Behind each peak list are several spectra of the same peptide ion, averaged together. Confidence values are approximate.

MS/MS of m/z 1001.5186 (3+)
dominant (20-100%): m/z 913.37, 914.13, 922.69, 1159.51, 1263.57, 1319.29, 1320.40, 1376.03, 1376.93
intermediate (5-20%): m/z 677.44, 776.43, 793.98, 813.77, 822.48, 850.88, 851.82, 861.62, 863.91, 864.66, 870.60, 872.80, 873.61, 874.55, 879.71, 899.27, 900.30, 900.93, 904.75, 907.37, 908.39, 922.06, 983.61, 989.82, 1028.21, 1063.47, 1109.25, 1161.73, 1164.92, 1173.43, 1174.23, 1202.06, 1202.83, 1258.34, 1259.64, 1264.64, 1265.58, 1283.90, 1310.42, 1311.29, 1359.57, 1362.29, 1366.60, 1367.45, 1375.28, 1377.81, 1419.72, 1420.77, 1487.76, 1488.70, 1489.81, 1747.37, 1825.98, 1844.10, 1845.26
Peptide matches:
1. [+304.2054]-TTGIVLDSGDGVSHTVPIYEGYALPH (prob. 99%)
PTMs: an iTRAQ 8-plex tag on the N-terminus
Share of listed intensity explained: 51%
Cleavages seen: 13 of 25
Stretches of unproven order: T1-I4, L6-D10, G11-V12, S13-H14, P17-Y19, P25-H26
Fragment annotation:
mz,ion
677.44,b4
776.43,b5
822.48,b14++
863.91,b15-H2O++
870.60,y16++
872.80,b15++
913.37,b16-H2O++
922.69,b16++
1063.47,a8
1109.25,b19++
1159.51,y10
1173.43,b20++
1202.06,b21++
1263.57,b10
1264.64,b10 isotope
1283.90,b22++
1319.29,b23++
1359.57,y12
1366.60,b24-H2O++
1376.03,b24++
1419.72,b12
1420.77,b12 isotope
1825.98,b16-H2O
1844.10,b16
1845.26,b16 isotope

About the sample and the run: The analysed material came from Arabidopsis thaliana. For these spectra the fragmentation method was CID. Low-resolution MS/MS; allow 0.5 m/z on fragment masses.